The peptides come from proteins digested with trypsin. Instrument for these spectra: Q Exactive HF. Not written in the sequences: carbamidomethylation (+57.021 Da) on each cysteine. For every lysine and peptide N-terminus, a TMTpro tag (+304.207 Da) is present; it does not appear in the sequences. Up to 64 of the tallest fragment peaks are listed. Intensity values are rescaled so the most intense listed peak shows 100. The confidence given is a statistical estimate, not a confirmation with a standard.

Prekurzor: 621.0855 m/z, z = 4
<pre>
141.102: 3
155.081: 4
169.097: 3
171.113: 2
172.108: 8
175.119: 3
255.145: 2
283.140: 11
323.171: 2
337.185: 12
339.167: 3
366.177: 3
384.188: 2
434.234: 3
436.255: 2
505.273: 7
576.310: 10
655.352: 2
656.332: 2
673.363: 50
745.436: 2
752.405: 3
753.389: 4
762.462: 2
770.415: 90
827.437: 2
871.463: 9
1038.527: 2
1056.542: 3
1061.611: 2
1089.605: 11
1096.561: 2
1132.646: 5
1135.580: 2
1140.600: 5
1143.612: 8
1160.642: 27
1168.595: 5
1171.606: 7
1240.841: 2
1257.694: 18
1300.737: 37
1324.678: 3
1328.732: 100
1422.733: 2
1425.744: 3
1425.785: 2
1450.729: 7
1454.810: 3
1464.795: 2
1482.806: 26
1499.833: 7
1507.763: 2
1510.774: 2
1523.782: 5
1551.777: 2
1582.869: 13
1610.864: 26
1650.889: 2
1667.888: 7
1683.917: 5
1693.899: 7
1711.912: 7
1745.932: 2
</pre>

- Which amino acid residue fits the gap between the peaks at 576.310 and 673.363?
  The distance between the peaks is 97.053, which fits the residue mass of proline (P), 97.053.

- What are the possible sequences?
  MVARPTEAPAPGQTPPAATASR
Reliability: 99%

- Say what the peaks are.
  AP-CO internal = 141.10; PG internal = 155.08; AP internal = 169.10; VA internal = 171.11; y1+ = 175.12; PGQ internal = 283.14; PAPG internal = 323.17; y7++ = 337.19; PGQT internal = 384.19; y4+ = 434.23; b1+ = 436.26; y5+ = 505.27; y6+ = 576.31; y7-H2O+ = 655.35; y7-NH3+ = 656.33; y7+ = 673.36; b4-NH3+ = 745.44; y8-H2O+ = 752.41; y8-NH3+ = 753.39; b4+ = 762.46; y8+ = 770.42; y9+ = 871.46; y11-H2O+ = 1038.53; y11+ = 1056.54; a7+ = 1061.61; b7+ = 1089.61; a8+ = 1132.65; y12-H2O+ = 1135.58; b8-NH3+ = 1143.61; b8+ = 1160.64; b9+ = 1257.69; a10+ = 1300.74; b10+ = 1328.73; b11+ = 1425.79; a12+ = 1454.81; b12-H2O+ = 1464.80; b12+ = 1482.81; a13+ = 1582.87; b13+ = 1610.86; a14+ = 1683.92; b14-H2O+ = 1693.90; b14+ = 1711.91

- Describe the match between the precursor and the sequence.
  Referenced to the computed m/z of 621.0855, the error is -0.1 ppm.

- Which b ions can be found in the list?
  b1, b4, b7, b8, b9, b10, b11, b12, b13 and b14.